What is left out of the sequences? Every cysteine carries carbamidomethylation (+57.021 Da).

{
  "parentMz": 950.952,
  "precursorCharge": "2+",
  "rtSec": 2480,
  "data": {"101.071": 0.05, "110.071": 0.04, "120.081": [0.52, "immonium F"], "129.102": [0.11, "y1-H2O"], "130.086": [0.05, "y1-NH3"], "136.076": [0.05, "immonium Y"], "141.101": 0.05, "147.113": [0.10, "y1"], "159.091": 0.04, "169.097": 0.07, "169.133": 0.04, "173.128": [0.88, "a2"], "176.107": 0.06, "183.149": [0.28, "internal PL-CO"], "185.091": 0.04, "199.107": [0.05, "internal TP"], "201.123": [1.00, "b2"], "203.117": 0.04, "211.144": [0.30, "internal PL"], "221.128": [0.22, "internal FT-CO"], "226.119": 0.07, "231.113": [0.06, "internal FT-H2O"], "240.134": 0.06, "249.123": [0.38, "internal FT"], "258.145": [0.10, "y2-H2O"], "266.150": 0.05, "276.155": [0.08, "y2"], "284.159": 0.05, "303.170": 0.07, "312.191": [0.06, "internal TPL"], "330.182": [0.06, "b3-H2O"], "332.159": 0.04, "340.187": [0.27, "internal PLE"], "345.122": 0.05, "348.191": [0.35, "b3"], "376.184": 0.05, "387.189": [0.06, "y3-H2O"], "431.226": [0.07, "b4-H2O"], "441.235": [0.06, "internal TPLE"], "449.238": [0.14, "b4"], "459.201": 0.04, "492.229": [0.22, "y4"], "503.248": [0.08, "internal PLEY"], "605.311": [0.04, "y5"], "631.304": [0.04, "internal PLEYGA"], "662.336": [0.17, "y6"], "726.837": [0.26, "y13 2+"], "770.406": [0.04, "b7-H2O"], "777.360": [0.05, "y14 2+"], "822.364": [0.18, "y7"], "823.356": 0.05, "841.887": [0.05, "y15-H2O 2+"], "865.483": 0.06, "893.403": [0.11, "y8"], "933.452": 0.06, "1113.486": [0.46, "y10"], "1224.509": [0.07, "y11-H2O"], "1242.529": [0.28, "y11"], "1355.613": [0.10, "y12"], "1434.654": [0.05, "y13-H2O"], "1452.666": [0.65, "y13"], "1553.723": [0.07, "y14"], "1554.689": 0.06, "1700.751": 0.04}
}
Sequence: TVFTPLEYGACGLSEEK
Confidence in the match: secure
Modified residues: only the fixed ones; Protein match: Thioredoxin reductase 1, cytoplasmic (TXNRD1, Q16881); Residues: 523-539; Species: Homo sapiens; Precursor neutral mass: 1899.889 Da; Order taken from the database: T1-V2, Y8-G9, S14-E15

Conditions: In terms of species, the sample is from Homo sapiens. Recorded for this sample: run type: fraction series; strain: HCCLM3; material: cells; health: hepatocellular carcinoma; method: Q Exactive, data-dependent LC-MS/MS. Fragmentation mode: HCD.